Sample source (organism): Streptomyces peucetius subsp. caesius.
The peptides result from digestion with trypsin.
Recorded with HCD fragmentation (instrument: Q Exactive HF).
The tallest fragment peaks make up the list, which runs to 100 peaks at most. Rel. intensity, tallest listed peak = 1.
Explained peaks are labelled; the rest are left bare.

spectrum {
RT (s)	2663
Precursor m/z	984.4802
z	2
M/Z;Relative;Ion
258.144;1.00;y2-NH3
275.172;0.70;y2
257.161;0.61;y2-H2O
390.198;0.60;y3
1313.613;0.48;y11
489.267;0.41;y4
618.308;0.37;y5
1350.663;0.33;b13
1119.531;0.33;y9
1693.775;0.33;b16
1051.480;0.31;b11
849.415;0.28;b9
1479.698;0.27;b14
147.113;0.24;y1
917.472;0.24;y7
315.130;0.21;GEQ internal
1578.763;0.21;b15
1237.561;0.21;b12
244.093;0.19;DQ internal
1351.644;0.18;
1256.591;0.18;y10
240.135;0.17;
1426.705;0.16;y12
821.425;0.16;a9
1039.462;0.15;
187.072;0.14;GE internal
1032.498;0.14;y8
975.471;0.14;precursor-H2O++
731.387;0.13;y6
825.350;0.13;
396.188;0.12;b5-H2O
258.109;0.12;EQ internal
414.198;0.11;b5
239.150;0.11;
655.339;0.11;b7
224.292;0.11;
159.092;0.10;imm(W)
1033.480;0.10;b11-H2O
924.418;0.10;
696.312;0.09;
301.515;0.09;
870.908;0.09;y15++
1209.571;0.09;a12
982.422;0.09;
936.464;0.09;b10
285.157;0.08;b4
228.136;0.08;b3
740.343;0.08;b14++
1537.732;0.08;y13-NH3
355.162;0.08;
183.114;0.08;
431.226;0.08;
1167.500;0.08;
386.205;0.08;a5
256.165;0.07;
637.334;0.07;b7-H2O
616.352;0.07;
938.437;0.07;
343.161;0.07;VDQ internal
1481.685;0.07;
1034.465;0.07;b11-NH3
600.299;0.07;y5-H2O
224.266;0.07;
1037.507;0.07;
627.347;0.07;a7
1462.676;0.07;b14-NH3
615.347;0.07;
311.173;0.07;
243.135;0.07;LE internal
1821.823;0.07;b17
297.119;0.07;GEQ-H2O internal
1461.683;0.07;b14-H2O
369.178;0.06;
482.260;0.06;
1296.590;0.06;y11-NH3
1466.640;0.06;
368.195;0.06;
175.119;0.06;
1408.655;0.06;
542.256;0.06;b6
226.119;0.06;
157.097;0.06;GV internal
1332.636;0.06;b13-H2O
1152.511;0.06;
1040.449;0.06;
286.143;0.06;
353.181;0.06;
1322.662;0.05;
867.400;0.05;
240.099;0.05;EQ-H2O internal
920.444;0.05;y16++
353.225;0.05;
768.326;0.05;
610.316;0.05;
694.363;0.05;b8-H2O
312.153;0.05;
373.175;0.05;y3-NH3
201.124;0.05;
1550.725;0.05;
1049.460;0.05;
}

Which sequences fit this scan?
AGVGEQLGHSDWLEVDQK - 99%

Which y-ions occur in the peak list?
y1, y2, y3, y4, y5, y6, y7, y8, y9, y10, y11, y12, y15 and y16.

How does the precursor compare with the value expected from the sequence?
The error is +3.7 ppm relative to the theoretical m/z of 984.4765.

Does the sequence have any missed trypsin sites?
No, none.